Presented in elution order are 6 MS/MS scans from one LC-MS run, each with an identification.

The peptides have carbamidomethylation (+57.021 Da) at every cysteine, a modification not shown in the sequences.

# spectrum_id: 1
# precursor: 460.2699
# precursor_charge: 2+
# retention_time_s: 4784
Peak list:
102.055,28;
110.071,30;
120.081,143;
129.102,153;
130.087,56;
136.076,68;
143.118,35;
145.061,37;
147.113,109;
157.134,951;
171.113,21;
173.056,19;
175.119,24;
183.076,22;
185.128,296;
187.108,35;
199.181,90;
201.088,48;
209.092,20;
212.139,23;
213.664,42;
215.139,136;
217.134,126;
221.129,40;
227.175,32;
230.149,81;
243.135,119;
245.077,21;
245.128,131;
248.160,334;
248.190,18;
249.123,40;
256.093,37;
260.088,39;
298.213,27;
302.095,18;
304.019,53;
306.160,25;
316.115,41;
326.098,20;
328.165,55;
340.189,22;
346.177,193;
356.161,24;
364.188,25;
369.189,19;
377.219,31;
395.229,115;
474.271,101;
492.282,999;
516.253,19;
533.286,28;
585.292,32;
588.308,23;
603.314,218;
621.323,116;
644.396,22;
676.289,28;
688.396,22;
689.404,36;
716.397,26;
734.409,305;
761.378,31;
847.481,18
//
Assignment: ALLEPFTK isolated at M+1 0.99
Cleavages seen: 6 of 7
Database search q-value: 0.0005
Measured neutral mass: 918.525 Da (M+1 peak)
Peak annotations:
* 492.28 = y4
* 157.13 = a2
* 248.16 = y2
* 734.41 = y6
* 185.13 = b2
* 603.31 = y5-H2O
* 346.18 = int(PFT)
* 129.10 = y1-H2O
* 120.08 = imm F
* 215.14 = int(LE-CO)
* 245.13 = int(PF)
* 217.13 = int(PF-CO)
* 243.14 = int(LE)
* 621.32 = y5
* 395.23 = y3
* 147.11 = y1
* 474.27 = y4-H2O
* 199.18 = int(LL-CO)
* 230.15 = y2-H2O
* 130.09 = y1-NH3
* 328.17 = int(PFT-H2O)
* 249.12 = int(FT)
* 221.13 = int(FT-CO)
* 227.18 = int(LL)
* 377.22 = y3-H2O
* 102.06 = imm E
* 298.21 = b3
* 716.40 = y6-H2O
* 340.19 = int(LEP)

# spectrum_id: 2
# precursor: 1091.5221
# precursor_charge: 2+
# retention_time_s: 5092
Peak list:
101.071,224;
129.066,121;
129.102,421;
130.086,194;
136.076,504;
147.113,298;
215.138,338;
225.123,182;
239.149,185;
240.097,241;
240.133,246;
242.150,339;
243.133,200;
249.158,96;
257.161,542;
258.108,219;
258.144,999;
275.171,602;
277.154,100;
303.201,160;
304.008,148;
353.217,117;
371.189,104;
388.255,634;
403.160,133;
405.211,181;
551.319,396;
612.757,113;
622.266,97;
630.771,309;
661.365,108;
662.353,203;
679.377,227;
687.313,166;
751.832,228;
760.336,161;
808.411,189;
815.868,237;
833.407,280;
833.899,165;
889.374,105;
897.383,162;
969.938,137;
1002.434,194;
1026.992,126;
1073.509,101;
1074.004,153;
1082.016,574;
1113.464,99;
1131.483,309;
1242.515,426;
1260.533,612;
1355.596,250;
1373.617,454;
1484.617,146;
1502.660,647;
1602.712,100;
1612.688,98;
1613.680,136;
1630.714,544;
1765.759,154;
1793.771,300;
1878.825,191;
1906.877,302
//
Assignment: ELGTDNTRDEEIEQYLQK isolated at M+1 0.99
Cleavages seen: 11 of 17
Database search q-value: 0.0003
From protein: Lon protease (lon, A0AAI8ML68)
Measured neutral mass: 2181.030 Da (M+1 peak)
Peak annotations:
* 258.14 = y2-NH3
* 1502.66 = b13
* 388.26 = y3
* 1260.53 = b11
* 275.17 = y2
* 1082.02 = precursor-H2O²⁺
* 1630.71 = b14
* 257.16 = y2-H2O
* 136.08 = imm Y
* 1373.62 = b12
* 1242.52 = b11-H2O
* 129.10 = y1-H2O
* 551.32 = y4
* 242.15 = int(LQ)
* 215.14 = a2
* 630.77 = b11²⁺
* 1131.48 = b10
* 1906.88 = b16
* 1793.77 = b15
* 147.11 = y1
* 833.41 = y13²⁺
* 1355.60 = b12-H2O
* 240.10 = int(EQ-H2O)
* 815.87 = b14²⁺
* 751.83 = b13²⁺
* 679.38 = y5
* 101.07 = imm Q
* 258.11 = int(EQ)
* 662.35 = y5-NH3
* 243.13 = b2
* 130.09 = y1-NH3
* 1002.43 = b9
* 808.41 = y6
* 225.12 = b2-H2O
* 405.21 = int(QYL)
* 687.31 = b12²⁺
* 897.38 = b15²⁺
* 1613.68 = b14-NH3
* 277.15 = int(YL)
* 1113.46 = b10-H2O
* 1612.69 = b14-H2O
* 622.27 = b11-NH3²⁺
* 249.16 = int(YL-CO)

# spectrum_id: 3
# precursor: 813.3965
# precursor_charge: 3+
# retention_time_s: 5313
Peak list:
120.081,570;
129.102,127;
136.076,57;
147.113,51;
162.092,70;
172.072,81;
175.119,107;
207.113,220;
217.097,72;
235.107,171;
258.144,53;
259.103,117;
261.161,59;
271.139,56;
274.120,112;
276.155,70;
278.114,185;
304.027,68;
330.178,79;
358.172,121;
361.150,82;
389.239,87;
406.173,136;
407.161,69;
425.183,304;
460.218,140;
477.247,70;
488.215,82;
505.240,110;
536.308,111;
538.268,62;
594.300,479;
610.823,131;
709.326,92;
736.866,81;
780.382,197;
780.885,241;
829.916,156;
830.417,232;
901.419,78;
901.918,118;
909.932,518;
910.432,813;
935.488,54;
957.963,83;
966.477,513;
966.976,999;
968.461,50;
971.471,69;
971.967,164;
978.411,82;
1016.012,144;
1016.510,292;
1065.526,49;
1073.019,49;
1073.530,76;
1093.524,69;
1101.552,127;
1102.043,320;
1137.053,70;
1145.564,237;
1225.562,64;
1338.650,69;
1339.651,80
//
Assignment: FSGNVICVSHDRELIDAYANR isolated at M+2 0.98
Cleavages seen: 12 of 20
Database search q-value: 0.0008
From protein: Probable ATP-binding protein YbiT (HCBAA847_2073, A0AAI8MP28)
Measured neutral mass: 2437.168 Da (M+2 peak)
Peak annotations:
* 966.98 = y16²⁺+i
* 910.43 = y15²⁺+i
* 120.08 = imm F
* 909.93 = y15²⁺
* 966.48 = y16²⁺
* 594.30 = y5
* 1016.51 = y17²⁺+i
* 780.89 = y13²⁺+i
* 830.42 = y14²⁺+i
* 207.11 = a2
* 780.38 = y13²⁺
* 235.11 = b2
* 829.92 = y14²⁺
* 1016.01 = y17²⁺
* 406.17 = b4
* 610.82 = y10²⁺
* 358.17 = int(SGNV)
* 901.92 = y15-NH3²⁺+i
* 259.10 = int(SGN)
* 274.12 = b3-H2O
* 505.24 = b5
* 175.12 = y1
* 709.33 = y6
* 957.96 = y16-NH3²⁺
* 488.22 = b5-NH3
* 172.07 = int(GN)
* 736.87 = y12²⁺
* 901.42 = y15-NH3²⁺
* 217.10 = b2-H2O
* 477.25 = a5
* 136.08 = imm Y
* 271.14 = int(GNV)
* 935.49 = y8

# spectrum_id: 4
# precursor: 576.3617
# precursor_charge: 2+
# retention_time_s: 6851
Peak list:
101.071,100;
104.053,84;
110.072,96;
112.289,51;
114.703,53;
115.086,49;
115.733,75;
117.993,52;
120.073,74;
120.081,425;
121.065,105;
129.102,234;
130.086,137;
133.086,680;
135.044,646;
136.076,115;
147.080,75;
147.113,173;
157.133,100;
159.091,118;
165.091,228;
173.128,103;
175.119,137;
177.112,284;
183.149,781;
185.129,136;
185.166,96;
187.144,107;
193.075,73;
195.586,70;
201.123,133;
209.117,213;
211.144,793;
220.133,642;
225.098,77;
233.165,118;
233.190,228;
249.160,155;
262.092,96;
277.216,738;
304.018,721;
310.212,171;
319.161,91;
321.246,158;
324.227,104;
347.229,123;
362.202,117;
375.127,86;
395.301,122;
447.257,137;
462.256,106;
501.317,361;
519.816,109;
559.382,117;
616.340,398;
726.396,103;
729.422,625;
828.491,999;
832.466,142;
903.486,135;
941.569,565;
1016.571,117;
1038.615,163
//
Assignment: LPIVLN(+0.98)LVNR 0.95
Cleavages seen: 7 of 9
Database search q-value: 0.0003
From protein: Pyruvate flavodoxin oxidoreductase subunit alpha (porA, A0AAI8MHN1)
Measured neutral mass: 1150.709 Da
Peak annotations:
* 828.49 = y7
* 211.14 = b2
* 183.15 = a2
* 729.42 = y6
* 941.57 = y8
* 616.34 = y5
* 501.32 = y4
* 310.21 = int(PIV)
* 1038.62 = y9
* 175.12 = y1
* 519.82 = y9²⁺
* 324.23 = b3

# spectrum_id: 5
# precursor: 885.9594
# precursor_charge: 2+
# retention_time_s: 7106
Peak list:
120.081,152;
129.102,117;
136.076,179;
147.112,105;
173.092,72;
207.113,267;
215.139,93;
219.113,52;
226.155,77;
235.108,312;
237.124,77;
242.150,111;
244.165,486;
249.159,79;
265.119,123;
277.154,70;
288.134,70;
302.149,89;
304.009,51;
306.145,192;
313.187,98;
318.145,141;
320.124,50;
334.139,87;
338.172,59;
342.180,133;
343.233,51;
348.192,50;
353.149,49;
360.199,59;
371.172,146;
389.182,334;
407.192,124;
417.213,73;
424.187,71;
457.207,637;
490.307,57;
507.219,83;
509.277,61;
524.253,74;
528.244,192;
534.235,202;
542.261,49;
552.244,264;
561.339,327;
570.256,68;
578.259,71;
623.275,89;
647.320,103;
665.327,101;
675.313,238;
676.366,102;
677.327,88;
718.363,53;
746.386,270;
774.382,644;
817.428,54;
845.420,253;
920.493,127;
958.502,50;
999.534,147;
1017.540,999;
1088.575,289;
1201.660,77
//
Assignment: SFATYIAPPFN(+0.98)AFVPK 0.99
Cleavages seen: 13 of 15
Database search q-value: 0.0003
From protein: Phosphoglycerate mutase family protein (sixA, A0AAI8MPL3)
Measured neutral mass: 1769.904 Da
Peak annotations:
* 1017.54 = y9
* 457.21 = int(PPFN(+0.98))
* 244.17 = y2
* 389.18 = b4-H2O
* 561.34 = y5
* 235.11 = b2
* 1088.58 = y10
* 207.11 = a2
* 552.24 = b5-H2O
* 675.31 = int(PPFN(+0.98)AF)
* 306.15 = b3
* 528.24 = int(PPFN(+0.98)A)
* 136.08 = imm Y
* 120.08 = imm F
* 342.18 = int(PPF)
* 920.49 = y8
* 407.19 = b4
* 265.12 = int(TY)
* 129.10 = y1-H2O
* 147.11 = y1
* 676.37 = y6
* 665.33 = b6-H2O
* 677.33 = int(PFN(+0.98)AFV)
* 334.14 = int(FN(+0.98)A)
* 249.16 = int(YI-CO)
* 1201.66 = y11
* 226.16 = y2-H2O
* 237.12 = int(TY-CO)
* 173.09 = int(AT)
* 578.26 = int(PFN(+0.98)AF)
* 277.15 = int(YI)
* 288.13 = b3-H2O
* 570.26 = b5
* 509.28 = y9²⁺
* 490.31 = y4
* 219.11 = int(FA)
* 343.23 = y3
* 348.19 = int(YIA)
* 542.26 = a5

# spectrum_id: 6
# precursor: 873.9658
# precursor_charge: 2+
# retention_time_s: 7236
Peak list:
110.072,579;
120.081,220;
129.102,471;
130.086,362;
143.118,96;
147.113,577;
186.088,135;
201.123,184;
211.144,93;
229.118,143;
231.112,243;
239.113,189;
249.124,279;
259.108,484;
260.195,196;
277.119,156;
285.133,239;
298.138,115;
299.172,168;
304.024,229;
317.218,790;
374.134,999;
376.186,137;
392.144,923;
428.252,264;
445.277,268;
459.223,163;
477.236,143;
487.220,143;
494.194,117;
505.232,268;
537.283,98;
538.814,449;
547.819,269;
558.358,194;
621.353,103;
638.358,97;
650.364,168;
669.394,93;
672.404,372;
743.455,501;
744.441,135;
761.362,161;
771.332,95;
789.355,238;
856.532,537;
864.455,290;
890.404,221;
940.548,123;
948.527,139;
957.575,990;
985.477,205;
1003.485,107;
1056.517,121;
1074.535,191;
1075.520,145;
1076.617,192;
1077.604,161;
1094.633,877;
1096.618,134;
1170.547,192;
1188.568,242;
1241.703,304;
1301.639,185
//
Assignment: EFDLFHTLANLQGLK isolated at M+1 0.99
Cleavages seen: 13 of 14
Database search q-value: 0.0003
Measured neutral mass: 1745.917 Da (M+1 peak)
Peak annotations:
* 374.13 = b3-H2O
* 957.58 = y9
* 392.14 = b3
* 1094.63 = y10
* 317.22 = y3
* 110.07 = imm H
* 147.11 = y1
* 856.53 = y8
* 259.11 = b2-H2O
* 129.10 = y1-H2O
* 538.81 = y10-H2O²⁺
* 672.40 = y6
* 130.09 = y1-NH3
* 1241.70 = y11
* 864.46 = precursor-H2O²⁺
* 249.12 = a2
* 547.82 = y10²⁺
* 445.28 = y4
* 505.23 = b4
* 428.25 = y4-NH3
* 1188.57 = b10
* 285.13 = int(FH)
* 789.36 = b6
* 890.40 = b7
* 120.08 = imm F
* 985.48 = b8-H2O
* 260.20 = y2
* 558.36 = y5
* 1076.62 = y10-H2O
* 1170.55 = b10-H2O
* 1074.54 = b9
* 239.11 = int(HT)
* 1301.64 = b11
* 201.12 = int(DL-CO)
* 299.17 = int(LAN)
* 1077.60 = y10-NH3
* 761.36 = a6
* 277.12 = b2
* 487.22 = b4-H2O
* 477.24 = a4
* 229.12 = int(DL)
* 376.19 = int(FDL)
* 186.09 = int(AN)
* 940.55 = y9-NH3
* 1056.52 = b9-H2O
* 1003.49 = b8
* 621.35 = y11²⁺

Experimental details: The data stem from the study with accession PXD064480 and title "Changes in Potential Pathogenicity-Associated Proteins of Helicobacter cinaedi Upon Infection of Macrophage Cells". Sample source (organism): Helicobacter cinaedi CCUG 18818 = ATCC BAA-847. Experimental condition: strain: ATCC BAA-847. The peptides come from proteins digested with trypsin. Measured on Q Exactive HF.